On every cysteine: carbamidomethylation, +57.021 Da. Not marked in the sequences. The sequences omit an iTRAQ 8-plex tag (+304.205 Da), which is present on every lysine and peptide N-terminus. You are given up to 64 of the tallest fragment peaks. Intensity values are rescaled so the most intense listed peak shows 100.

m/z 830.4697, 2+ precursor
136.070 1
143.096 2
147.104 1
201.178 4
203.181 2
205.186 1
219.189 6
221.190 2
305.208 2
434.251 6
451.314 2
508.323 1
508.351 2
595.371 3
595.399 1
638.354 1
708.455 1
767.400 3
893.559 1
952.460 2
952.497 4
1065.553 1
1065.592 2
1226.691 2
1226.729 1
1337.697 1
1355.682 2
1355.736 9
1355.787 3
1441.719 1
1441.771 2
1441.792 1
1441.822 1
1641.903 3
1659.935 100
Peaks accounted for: 434.25 [b(1)] | 451.31 [y(1)] | 595.37 [y(3)] | 638.35 [b(3)] | 708.46 [y(4)] | 767.40 [b(4)] | 952.46 [b(6)] | 1065.55 [b(7)] | 1226.69 [y(9)]
Suggested sequence: EGFEGQISGK, probability 0.90
PTMs: only the fixed ones | Formula: C59[13C]14H118N18[15N]2O23 | Error: +9.6 ppm | Explained intensity: 12% | Order taken from the database: G2-F3, G5-Q6, S8-G9

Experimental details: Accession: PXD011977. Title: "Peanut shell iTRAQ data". Organism(s): Arachis hypogaea. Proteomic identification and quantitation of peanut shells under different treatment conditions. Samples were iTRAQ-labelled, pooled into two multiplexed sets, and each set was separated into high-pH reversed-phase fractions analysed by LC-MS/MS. The sample: run type: fraction series; material: shell; extract: high-pH reversed-phase peptide fraction; itraq channels: mixed treatment conditions. The peptides come from proteins digested with trypsin. MS instrument: TripleTOF 5600.